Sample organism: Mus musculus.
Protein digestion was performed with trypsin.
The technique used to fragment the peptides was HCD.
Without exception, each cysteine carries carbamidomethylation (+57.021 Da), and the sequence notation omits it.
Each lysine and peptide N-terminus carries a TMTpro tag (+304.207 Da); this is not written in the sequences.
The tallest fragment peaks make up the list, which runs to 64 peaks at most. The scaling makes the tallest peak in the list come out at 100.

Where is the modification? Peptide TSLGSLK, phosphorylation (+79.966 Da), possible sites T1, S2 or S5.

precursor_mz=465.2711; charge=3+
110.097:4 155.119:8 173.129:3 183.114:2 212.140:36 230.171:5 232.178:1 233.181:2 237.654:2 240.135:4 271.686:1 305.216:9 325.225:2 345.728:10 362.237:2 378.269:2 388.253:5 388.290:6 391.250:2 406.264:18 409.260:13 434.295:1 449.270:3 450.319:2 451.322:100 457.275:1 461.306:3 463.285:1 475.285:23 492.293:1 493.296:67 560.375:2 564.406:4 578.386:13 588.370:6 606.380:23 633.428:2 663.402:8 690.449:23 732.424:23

The peptide is TSLGS[Phospho]LK; the site is S5. Take b2 at 493.296, b3 at 606.380 and b4 at 663.402: this evidence fits S5 and not S2. b1 at 406.264, b2 at 493.296 and b3 at 606.380 can be explained by S5 but not by T1.

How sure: very strong
Peak labels:
mz,ion
451.32,y1
564.41,y2
406.26,b1
493.30,b2
606.38,b3
663.40,b4
434.30,y1-NH3
633.43,y3-H3PO4
690.45,y4-H3PO4
345.73,y4-H3PO4++
475.29,b2-H2O
588.37,b3-H2O
732.42,b5-H3PO4
378.27,a1
578.39,a3
305.22,whole tag